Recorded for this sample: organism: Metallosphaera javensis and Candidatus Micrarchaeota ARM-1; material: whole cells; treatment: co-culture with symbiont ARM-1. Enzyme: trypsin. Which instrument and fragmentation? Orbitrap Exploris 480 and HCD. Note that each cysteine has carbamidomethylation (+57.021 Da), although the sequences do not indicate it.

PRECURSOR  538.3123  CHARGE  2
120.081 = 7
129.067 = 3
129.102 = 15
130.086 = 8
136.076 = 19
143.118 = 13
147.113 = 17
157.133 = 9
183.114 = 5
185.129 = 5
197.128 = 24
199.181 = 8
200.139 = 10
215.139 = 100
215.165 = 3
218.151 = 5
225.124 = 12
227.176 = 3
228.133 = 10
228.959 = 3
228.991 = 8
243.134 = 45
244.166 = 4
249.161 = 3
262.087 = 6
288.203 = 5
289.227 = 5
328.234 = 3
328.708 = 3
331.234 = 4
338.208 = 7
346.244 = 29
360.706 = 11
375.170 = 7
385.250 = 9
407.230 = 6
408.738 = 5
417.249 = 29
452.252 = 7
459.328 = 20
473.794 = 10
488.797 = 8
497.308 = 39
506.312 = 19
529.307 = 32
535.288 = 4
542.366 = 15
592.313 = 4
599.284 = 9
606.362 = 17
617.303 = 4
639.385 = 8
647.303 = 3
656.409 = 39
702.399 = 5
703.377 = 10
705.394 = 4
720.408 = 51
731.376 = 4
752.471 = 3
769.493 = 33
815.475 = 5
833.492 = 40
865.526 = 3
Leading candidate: ELLNM[+15.9949]IGK[+14.0157]K
Confidence: high, 90%
Formula: C47H86N12O14S
Calculated monoisotopic mass: 1074.6107 Da
Precursor mass error: -0.6 ppm
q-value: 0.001
Precursor neutral mass: 1074.610 Da
Stretches of unproven order: none
Ions assigned: 129.102 = y1-18 | 130.086 = y1-17 | 147.113 = y1 | 199.181 = int. LL-28 | 200.139 = int. GK[+14.0157] | 215.139 = a2 | 225.124 = b2-18 | 227.176 = int. LL | 228.133 = int. LN | 243.134 = b2 | 262.087 = int. NM[+15.9949] | 289.227 = y2 | 328.234 = y3-18 | 328.708 = y6-64^2+ | 338.208 = b3-18 | 346.244 = y3 | 360.706 = y6^2+ | 375.170 = int. LNM[+15.9949] | 385.250 = y7-64^2+ | 408.738 = y7-17^2+ | 417.249 = y7^2+ | 452.252 = b4-18 | 459.328 = y4 | 473.794 = y8^2+ | 506.312 = prec-64^2+ | 529.307 = prec-18^2+ | 542.366 = y5-64 | 599.284 = b5-18 | 606.362 = y5 | 617.303 = b5 | 656.409 = y6-64 | 703.377 = y6-17 | 720.408 = y6 | 769.493 = y7-64 | 833.492 = y7